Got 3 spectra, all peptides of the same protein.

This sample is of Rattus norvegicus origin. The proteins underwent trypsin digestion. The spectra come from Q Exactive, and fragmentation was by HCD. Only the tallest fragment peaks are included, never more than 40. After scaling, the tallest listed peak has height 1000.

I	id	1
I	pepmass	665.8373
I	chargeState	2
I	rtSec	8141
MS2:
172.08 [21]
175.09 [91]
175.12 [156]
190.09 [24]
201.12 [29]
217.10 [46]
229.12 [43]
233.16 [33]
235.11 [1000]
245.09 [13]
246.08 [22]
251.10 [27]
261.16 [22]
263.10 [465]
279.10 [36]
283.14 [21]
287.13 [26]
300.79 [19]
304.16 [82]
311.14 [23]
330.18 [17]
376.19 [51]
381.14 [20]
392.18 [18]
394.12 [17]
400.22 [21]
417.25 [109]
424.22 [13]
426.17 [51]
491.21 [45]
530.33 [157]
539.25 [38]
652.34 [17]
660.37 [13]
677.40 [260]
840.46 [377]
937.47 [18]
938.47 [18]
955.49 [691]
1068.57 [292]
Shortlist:
1) DFIDYFLIER	very strong, 99%
Explained peaks: {"235.11": "a2", "955.49": "y7", "263.10": "b2", "840.46": "y6", "1068.57": "y8", "677.40": "y5", "530.33": "y4", "175.12": "y1", "417.25": "y3", "304.16": "y2", "376.19": "b3", "426.17": "internal-DYF", "491.21": "b4", "229.12": "internal-ID", "539.25": "internal-FIDY", "279.10": "internal-DY", "233.16": "internal-FI-CO", "201.12": "internal-ID-CO", "251.10": "internal-DY-CO", "287.13": "y2-NH3", "311.14": "internal-YF", "261.16": "internal-FI", "400.22": "y3-NH3", "283.14": "internal-YF-CO", "392.18": "internal-IDY", "938.47": "y7-NH3", "937.47": "y7-H2O", "245.09": "b2-H2O", "660.37": "y5-NH3", "424.22": "internal-YFL"}

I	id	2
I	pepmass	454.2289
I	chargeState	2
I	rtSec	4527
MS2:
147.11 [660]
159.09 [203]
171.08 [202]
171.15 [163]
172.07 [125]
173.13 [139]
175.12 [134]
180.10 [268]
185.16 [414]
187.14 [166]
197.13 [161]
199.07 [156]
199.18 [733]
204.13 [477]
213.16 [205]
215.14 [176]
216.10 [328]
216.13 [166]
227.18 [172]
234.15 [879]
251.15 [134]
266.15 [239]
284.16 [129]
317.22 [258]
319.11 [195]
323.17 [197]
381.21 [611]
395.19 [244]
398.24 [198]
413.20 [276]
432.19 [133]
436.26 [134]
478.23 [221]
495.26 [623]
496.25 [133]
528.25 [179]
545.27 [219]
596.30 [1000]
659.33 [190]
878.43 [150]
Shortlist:
1) [Gln->pyro-Glu]-QSLTNFSK	very strong, 99%
Explained peaks: {"596.30": "y5", "234.15": "y2", "147.11": "y1", "495.26": "y4", "381.21": "y3", "216.10": "internal-TN", "413.20": "b4", "395.19": "b4-H2O", "478.23": "y4-NH3", "171.08": "a2", "215.14": "internal-LT", "187.14": "internal-LT-CO", "216.13": "y2-H2O", "197.13": "internal-LT-H2O", "199.07": "b2", "284.16": "a3"}

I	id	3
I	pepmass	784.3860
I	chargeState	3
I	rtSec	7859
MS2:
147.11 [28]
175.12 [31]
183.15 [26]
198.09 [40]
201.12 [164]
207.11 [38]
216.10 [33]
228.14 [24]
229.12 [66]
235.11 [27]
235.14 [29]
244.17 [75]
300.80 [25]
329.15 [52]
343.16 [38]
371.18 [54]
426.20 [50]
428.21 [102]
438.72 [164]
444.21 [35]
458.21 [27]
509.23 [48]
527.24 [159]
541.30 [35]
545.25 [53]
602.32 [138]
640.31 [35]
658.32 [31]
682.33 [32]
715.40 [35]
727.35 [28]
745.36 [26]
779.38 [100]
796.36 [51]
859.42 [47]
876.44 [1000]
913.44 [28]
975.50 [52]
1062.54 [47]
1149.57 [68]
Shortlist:
1) DINTTPIC[Carbamidomethyl]SSLSSVPPTFQMR	very strong, 99%
Explained peaks: {"876.44": "y7", "438.72": "y7^2", "201.12": "a2", "527.24": "b5-H2O", "779.38": "y6", "1149.57": "y10", "229.12": "b2", "371.18": "internal-PIC[Carbamidomethyl]", "545.25": "b5", "975.50": "y8", "426.20": "b4-H2O", "859.42": "y7-NH3", "1062.54": "y9", "198.09": "internal-NT-H2O", "343.16": "b3", "444.21": "b4", "216.10": "internal-NT", "682.33": "y5", "175.12": "y1", "658.32": "internal-PIC[Carbamidomethyl]SSL", "228.14": "internal-IN"}

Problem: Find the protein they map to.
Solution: Cytochrome P450 2C13, male-specific (Cyp2c13, P20814).

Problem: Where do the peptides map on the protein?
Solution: QSLTNFSK (52-59), DFIDYFLIER (262-271), DINTTPICSSLSSVPPTFQMR (466-486).

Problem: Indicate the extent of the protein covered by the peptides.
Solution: Covered residues: 39/490 (8%).